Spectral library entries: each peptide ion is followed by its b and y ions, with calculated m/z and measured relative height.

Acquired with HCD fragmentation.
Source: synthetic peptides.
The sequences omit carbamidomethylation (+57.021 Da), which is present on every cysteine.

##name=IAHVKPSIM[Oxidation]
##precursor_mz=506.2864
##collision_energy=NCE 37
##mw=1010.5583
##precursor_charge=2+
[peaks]
898.4815/0.03 "y8" | 846.5196/0.04 "b8" | 827.4444/0.10 "y7" | 733.4355/0.11 "b7" | 690.3855/0.36 "y6" | 646.4035/0.01 "b6" | 591.3171/0.41 "y5" | 549.3508/0.07 "b5" |
463.2221/0.88 "y4" | 449.7444/0.25 "y8²⁺" | 423.7634/0.02 "b8²⁺" | 421.2558/0.28 "b4" | 414.2258/0.83 "y7²⁺" | 367.2214/0.04 "b7²⁺" | 366.1693/0.05 "y3" | 323.7054/0.02 "b6²⁺" |
322.1874/0.96 "b3" | 279.1373/0.23 "y2" | 185.1284/0.11 "b2" | 166.0532/1.00 "y1"

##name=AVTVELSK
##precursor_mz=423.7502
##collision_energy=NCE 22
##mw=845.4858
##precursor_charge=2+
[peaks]
775.4560/0.01 "y7" | 676.3876/1.00 "y6" | 575.3399/0.10 "y5" | 500.2715/0.01 "b5" | 476.2715/0.07 "y4" | 388.2316/0.04 "y7²⁺" | 347.2289/0.02 "y3" | 338.6974/0.10 "y6²⁺" |
272.1605/0.05 "b3" | 234.1448/0.02 "y2" | 171.1128/0.36 "b2" | 147.1128/0.02 "y1"

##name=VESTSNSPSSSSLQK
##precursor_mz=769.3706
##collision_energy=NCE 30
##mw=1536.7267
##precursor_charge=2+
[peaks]
1309.6230/0.30 "y13" | 1222.5909/0.14 "y12" | 1121.5433/0.36 "y11" | 1034.5112/0.33 "y10" | 920.4683/0.38 "y9" | 833.4363/1.00 "y8" | 736.3835/0.06 "y7" | 719.8364/0.03 "y14²⁺" |
705.3050/0.09 "b7" | 655.3151/0.05 "y13²⁺" | 649.3515/0.08 "y6" | 611.7991/0.03 "y12²⁺" | 562.3195/0.07 "y5" | 561.2753/0.02 "y11²⁺" | 504.2300/0.02 "b5" | 475.2875/0.08 "y4" |
417.2218/0.04 "y8²⁺" | 388.2554/0.05 "y3" | 316.1503/0.13 "b3" | 275.1714/0.07 "y2" | 229.1183/0.45 "b2" | 147.1128/0.09 "y1"